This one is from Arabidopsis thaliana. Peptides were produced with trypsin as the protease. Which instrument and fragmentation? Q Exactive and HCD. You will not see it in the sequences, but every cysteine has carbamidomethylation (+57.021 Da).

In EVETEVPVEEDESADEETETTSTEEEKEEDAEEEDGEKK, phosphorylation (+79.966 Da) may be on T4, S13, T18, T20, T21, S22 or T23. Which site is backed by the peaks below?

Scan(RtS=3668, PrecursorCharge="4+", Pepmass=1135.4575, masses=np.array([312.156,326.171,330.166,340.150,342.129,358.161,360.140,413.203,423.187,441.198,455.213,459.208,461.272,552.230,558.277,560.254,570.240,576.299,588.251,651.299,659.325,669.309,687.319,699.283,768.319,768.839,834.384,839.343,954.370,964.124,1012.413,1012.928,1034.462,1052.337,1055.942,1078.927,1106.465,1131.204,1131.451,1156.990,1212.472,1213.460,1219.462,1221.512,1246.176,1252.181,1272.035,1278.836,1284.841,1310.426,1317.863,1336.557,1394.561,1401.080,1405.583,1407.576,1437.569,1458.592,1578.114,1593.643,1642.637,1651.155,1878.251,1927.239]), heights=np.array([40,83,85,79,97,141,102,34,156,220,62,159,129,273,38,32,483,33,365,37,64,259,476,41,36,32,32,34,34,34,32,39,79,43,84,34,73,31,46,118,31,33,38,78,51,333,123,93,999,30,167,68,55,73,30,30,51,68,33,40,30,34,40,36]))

So it is S13: EVETEVPVEEDES(ph)ADEETETTSTEEEKEEDAEEEDGEKK. For y22++ at 1272.035, y24++ at 1401.080 and y25++ at 1458.592, S13 gives a match and placement on T18 gives none. The site that agrees with y20++ at 1156.990, y21++ at 1221.512 and y22++ at 1272.035 is S13 and not T20. ion(s): y20++ at 1156.990, y21++ at 1221.512 and y22++ at 1272.035 | fits: S13 | does not fit: T21.

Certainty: very high
Fragment assignments: y4 = 461.272; y5 = 576.299; y7 = 834.384; y9 = 1034.462; y12 = 1407.576; y18++ = 1055.942; y19++ = 1106.465; y20++ = 1156.990; y21++ = 1221.512; y22++ = 1272.035; y23++ = 1336.557; y24++ = 1401.080; y25++ = 1458.592; y31+++ = 1219.462; y33+++ = 1284.841; y34+++ = 1317.863; y36+++ = 1394.561; y37+++ = 1437.569; b3 = 358.161; b4 = 459.208; b5 = 588.251; b6 = 687.319; b3-H2O = 340.150; b4-H2O = 441.198; b5-H2O = 570.240; b6-H2O = 669.309; a3 = 330.166; a5 = 560.254; a6 = 659.325; prec-NH3++++ = 1131.204; int EVP = 326.171; int ETE-H2O = 342.129; int ETE = 360.140; int PVEE = 455.213; int PVEEDE = 699.283; prec-NH3++++ 13C = 1131.451